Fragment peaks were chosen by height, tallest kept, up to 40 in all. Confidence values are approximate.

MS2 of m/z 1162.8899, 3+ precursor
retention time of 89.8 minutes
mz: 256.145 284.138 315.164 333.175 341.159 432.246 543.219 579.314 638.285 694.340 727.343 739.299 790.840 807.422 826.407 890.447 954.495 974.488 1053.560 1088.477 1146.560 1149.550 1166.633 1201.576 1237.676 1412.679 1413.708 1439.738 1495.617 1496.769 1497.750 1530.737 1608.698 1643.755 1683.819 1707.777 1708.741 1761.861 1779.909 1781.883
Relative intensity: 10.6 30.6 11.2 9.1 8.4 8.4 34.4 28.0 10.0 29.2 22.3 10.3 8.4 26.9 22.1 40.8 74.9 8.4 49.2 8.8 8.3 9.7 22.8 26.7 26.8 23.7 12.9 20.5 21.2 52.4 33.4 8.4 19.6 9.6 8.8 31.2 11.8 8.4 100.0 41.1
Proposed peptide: LNKETNEM(+15.99)EC(+57.02)TEIVPWGSDALVFLDFVEGK
Conf.: good, 90%
Alternative assignments: none close
Formula: C154H236N36O52S2 | Intensity explained: 73% | Cleavages seen: 14 of 29 | From protein: Fascin (DPMN_023724, A0A9D4LMM8) | Residues: 156-185 | Measured neutral mass: 3485.648 Da
Peak assignments:
mz,ion
256.145,int. PW-28
284.138,int. PW
315.164,y3-18
333.175,y3
341.159,int. PWG
432.246,y4
543.219,int. PWGSD
579.314,y5
694.340,y6
739.299,b12-18^2+
807.422,y7
890.447,y16^2+
954.495,y8
1053.560,y9
1088.477,b9-17
1166.633,y10
1237.676,y11
1439.738,y13
1495.617,b12
1496.769,y14
1608.698,b13
1643.755,b14-64
1707.777,b14
1761.861,y16-18
1779.909,y16

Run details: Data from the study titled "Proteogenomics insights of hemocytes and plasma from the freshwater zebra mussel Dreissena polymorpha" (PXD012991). This one is from Dreissena polymorpha. The peptides result from digestion with trypsin. The instrument in this experiment was Q Exactive.